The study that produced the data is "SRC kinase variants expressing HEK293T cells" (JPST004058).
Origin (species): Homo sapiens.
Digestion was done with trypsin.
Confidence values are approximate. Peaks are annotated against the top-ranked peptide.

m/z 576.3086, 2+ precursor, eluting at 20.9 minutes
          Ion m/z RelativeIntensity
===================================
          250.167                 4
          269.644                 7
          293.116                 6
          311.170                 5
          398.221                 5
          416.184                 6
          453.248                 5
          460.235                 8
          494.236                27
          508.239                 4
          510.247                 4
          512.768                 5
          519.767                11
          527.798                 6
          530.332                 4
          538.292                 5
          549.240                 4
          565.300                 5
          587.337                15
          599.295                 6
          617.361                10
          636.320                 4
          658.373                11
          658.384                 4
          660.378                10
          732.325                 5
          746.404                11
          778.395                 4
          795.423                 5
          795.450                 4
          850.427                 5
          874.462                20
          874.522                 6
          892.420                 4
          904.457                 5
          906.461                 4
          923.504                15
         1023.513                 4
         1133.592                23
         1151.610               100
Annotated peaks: parent 1151.610, b5 494.236, y5 587.337, y9 923.504, y6 658.373, y10 2+ 519.767, y7 795.423, y7 2+ 398.221, y9-H2O 2+ 453.248, b9 904.457, y9-NH3 906.461, y7-NH3 778.395
Sequences that fit:
  LDGAHAPELTK (prob. 0.99)
Modifications: none
Formula: C50H82N14O17
Calculated monoisotopic mass: 1150.5982 Da
Error: +3.8 ppm
Intensity explained: 53%
Bond coverage: 6 of 10
From protein: Glutaredoxin-3 (GLRX3, O76003)
Location: 100-110
Order not fixed by the main ion series: G3-A4, P7-L9, T10-K11